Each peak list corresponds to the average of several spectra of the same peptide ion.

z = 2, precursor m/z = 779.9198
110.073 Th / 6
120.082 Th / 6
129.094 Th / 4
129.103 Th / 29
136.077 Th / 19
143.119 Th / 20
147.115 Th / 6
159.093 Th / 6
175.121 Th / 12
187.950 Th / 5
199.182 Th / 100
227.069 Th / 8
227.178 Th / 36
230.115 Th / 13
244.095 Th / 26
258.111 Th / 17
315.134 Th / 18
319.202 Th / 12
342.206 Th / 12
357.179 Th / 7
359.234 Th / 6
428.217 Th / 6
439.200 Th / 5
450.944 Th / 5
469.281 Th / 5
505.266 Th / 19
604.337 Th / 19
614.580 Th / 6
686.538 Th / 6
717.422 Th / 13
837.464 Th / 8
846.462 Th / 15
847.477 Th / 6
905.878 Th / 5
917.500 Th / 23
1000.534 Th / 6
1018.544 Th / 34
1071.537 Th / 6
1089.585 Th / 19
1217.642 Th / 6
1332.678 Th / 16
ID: LIDQATAEIVE(+57.02)TAK
Confidence: firm
Mods: carbamidomethylation on E11
Formula: C67H115N17O25
Explained intensity: 72%
From protein: Small ribosomal subunit protein uS10 (rpsJ, P0A7R5)
Species: Escherichia coli
Order not shown by the fragments: T12-A13
Annotated peaks:
147.115,y1
319.202,y3
505.266,y4
604.337,y5
717.422,y6
846.462,y7
917.500,y8
1018.544,y9
1089.585,y10
1217.642,y11
1332.678,y12
227.178,b2
342.206,b3
129.103,y1-H2O
1000.534,y9-H2O
199.182,a2
244.095,internal-DQ
315.134,internal-DQA
357.179,internal-IDQ
428.217,internal-IDQA
847.477,y7 iso1

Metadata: The sample is from Escherichia coli. Frag. method: HCD.